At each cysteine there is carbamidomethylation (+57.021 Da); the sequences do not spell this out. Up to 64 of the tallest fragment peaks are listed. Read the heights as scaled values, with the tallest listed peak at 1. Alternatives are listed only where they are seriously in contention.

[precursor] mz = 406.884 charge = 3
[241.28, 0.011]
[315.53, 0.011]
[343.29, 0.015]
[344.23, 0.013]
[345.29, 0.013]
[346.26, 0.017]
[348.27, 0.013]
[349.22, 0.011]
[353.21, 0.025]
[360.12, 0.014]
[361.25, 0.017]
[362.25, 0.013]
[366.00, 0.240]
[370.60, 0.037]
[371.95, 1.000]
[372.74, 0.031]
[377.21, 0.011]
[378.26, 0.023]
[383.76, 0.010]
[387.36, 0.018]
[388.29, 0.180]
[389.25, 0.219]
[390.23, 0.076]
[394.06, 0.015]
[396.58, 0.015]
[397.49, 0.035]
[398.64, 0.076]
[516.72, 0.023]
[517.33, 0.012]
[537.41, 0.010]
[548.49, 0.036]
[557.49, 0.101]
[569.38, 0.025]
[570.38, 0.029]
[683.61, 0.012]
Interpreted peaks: y5 (557.49), b7(2+) (388.29), b4-17 (353.21)
Matches: {"LAQGEYIAPEK": "85%", "another sequence or form": "15%"}
Chemical formula: C55H87N13O18
Intensity explained: 13%
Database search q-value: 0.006
Order not fixed by the main ion series: L1-Y6, A8-K11

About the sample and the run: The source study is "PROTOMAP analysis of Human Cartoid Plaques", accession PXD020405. Sample origin: Homo sapiens. The study compares the proteome of ruptured (ulcerated) regions of human carotid atherosclerotic plaques with stable plaque tissue from the same specimens, using the PROTOMAP approach. The sample: material: carotid atherosclerotic plaque tissue; clinical group: carotid atherosclerosis; method: SDS-PAGE in-gel tryptic digest, label-free LC-MS/MS; fraction: gel band 13. Proteolysis was carried out with trypsin. Fragmentation method: CID. Expect fragment mass errors of up to 0.5 m/z.